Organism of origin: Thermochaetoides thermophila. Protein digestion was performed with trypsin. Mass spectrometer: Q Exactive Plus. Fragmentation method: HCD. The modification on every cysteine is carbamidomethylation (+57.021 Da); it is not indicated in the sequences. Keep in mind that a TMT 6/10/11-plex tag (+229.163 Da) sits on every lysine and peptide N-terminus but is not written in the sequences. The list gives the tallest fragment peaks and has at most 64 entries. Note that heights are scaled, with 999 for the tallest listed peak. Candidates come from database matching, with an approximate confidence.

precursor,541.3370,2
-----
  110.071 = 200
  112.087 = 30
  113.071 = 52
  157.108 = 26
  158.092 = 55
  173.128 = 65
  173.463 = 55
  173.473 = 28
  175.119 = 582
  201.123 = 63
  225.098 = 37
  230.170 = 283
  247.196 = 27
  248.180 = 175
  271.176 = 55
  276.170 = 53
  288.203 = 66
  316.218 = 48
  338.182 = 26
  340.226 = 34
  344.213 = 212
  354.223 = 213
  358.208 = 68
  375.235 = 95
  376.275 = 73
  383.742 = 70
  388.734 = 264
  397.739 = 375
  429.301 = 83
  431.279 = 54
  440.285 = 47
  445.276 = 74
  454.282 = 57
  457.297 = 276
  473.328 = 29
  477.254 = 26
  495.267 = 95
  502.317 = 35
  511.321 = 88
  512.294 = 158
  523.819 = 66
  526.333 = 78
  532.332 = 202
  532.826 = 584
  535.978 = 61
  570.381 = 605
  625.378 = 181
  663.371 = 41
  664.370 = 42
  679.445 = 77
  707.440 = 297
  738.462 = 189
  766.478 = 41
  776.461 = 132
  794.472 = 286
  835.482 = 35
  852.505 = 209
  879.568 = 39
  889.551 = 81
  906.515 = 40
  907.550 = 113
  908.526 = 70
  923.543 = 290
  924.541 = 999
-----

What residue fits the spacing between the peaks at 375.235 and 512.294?
The separation is 137.059, consistent with histidine (H) at residue mass 137.059.

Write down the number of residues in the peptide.
It has 7 residues.

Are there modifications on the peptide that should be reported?
No, none.

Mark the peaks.
y1 +R = 175.119, y2 +I = 288.203, y3 +S = 375.235, y4 +H = 512.294, y5 +L = 625.378, y6 +L = 738.462, b1 +N = 344.213, b2 +L = 457.297, b3 +L = 570.381, b4 +H = 707.440, b4²⁺ = 354.223, b5 +S = 794.472, b5²⁺ = 397.739, b6 +I = 907.550, b6²⁺ = 454.282, y1-H2O = 157.108, y1-NH3 = 158.092, y2-NH3 = 271.176, y3-NH3 = 358.208, y4-NH3 = 495.267, b5-H2O = 776.461, b5-H2O²⁺ = 388.734, b6-H2O = 889.551, b6-H2O²⁺ = 445.276, a1 = 316.218, a2 = 429.301, a4 = 679.445, a5 = 766.478, precursor-H2O²⁺ = 532.332, precursor-NH3²⁺ = 532.826, SI-CO internal = 173.128, SI internal = 201.123, HS internal = 225.098, LHS internal = 338.182, H immonium = 110.071, R-NH3 immonium = 112.087, whole tag = 230.170

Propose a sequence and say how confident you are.
NLLHSIR
Confidence in the match: very high, 99%

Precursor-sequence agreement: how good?
Using the theoretical m/z of 541.3376, one obtains an error of -1.1 ppm.

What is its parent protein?
fumarate hydratase (CTHT_0012530, G0S168, Chaetomium thermophilum), residues 445 to 451.

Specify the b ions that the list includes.
b1, b2, b3, b4, b5 and b6.

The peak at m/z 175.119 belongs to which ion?
That peak, m/z 175.119, is y1: the last residue (R), charge 1+.